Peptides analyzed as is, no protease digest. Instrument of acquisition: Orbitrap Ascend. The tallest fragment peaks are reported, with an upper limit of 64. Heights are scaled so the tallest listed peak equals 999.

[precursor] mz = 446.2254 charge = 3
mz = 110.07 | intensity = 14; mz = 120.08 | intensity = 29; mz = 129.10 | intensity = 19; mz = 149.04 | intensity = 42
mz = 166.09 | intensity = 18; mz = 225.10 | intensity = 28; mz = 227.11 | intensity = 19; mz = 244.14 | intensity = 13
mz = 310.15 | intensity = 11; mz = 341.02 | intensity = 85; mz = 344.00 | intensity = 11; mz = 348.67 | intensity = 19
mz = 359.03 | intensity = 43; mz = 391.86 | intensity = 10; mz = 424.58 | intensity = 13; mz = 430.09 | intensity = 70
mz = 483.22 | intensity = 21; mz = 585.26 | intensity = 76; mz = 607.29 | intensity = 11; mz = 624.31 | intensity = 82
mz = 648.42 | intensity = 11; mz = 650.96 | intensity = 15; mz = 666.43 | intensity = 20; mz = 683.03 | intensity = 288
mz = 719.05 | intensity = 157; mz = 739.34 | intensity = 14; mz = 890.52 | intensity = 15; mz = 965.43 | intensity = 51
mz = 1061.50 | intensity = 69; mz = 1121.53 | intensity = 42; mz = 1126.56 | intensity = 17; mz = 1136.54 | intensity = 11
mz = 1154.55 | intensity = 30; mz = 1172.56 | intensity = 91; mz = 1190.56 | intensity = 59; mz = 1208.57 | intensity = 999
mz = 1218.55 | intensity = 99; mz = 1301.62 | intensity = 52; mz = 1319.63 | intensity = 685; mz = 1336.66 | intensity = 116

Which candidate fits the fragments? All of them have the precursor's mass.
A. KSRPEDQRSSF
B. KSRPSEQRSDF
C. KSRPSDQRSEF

A, KSRPEDQRSSF.

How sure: 0.99
Peak assignments: 166.09 [y1]; 624.31 [y5]; 739.34 [y6]; 965.43 [y8]; 483.22 [y8++]; 1121.53 [y9]; 1208.57 [y10]; 607.29 [y5-NH3]; 1190.56 [y10-H2O]; 348.67 [b6-NH3++]; 1154.55 [b10-NH3]; 1336.66 [precursor]; 120.08 [immonium F]